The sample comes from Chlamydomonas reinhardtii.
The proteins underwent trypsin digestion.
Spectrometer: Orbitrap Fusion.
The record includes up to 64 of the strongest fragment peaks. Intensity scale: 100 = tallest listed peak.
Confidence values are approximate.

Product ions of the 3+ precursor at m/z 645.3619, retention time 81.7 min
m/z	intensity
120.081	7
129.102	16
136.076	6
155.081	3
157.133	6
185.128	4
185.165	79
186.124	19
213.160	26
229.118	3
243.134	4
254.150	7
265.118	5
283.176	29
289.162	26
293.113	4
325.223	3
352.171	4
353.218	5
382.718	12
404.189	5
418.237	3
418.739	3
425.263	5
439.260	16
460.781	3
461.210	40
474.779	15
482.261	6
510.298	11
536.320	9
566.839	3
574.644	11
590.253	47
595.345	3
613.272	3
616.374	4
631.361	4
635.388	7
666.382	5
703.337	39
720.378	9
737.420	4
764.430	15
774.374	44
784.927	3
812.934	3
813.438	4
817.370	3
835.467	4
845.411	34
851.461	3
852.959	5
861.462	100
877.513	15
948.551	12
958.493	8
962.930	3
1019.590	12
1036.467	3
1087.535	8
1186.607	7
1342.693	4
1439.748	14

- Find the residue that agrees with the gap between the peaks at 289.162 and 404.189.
  Gap 115.027: aspartate (D), residue mass 115.027.

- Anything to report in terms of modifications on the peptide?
  No modification to report.

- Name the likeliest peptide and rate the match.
  1) VIPGKPGVVEIAAIEGDGGR: very high, 99%

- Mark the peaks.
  [(289.16, "y3"), (404.19, "y4"), (461.21, "y5"), (590.25, "y6"), (703.34, "y7"), (352.17, "y7^2"), (774.37, "y8"), (845.41, "y9"), (958.49, "y10"), (1087.54, "y11"), (1186.61, "y12"), (1342.69, "y14"), (1439.75, "y15"), (720.38, "y15^2"), (812.93, "y17^2"), (861.46, "y18^2"), (574.64, "y18^3"), (213.16, "b2"), (616.37, "b13^2"), (185.17, "a2"), (155.08, "internal PG"), (157.13, "internal IA-28"), (185.13, "internal IA"), (186.12, "internal GK"), (229.12, "internal VE"), (243.13, "internal EI"), (254.15, "internal PGV"), (283.18, "internal PGK"), (353.22, "internal PGVV"), (482.26, "internal PGVVE"), (536.32, "internal PGKPGV"), (595.35, "internal PGVVEI"), (813.44, "y17^2 isotope")]